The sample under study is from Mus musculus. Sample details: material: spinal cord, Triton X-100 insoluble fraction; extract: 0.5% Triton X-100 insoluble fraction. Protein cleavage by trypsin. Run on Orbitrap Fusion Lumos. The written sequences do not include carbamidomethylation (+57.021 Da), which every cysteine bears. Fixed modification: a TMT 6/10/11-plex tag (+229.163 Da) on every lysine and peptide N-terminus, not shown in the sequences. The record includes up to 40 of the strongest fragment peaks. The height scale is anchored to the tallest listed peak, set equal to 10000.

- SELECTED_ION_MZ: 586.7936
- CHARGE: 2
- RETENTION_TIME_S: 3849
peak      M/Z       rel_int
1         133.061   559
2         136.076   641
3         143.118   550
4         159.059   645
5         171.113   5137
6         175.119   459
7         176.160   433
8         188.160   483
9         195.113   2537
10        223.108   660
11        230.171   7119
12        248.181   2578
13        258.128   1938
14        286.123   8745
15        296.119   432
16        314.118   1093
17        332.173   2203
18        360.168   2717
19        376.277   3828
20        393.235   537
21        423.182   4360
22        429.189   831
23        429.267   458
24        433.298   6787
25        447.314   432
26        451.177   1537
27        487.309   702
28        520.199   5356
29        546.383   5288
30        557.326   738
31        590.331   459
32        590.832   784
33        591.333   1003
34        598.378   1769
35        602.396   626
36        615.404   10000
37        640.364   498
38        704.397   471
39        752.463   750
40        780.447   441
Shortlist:
* QAQFM(+15.99)M(+15.99)R - 90%
PTMs: oxidation on M5 and oxidation on M6
Formula: C46[13C]4H82N13[15N]O14S2
Theoretical neutral mass: 1171.5681 Da
Mass error: +3.9 ppm
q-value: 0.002
Source protein: Protein piccolo (Pclo, Q9QYX7)
Species: Mus musculus
Measured neutral mass: 1171.573 Da
Residues the ladder does not order: Q1-A2
Peak labels: 175.119 [y1+]; 230.171 [cleaved tag]; 429.267 [b2+]; 451.177 [y3-H2O+]; 557.326 [b3+]; 704.397 [b4+]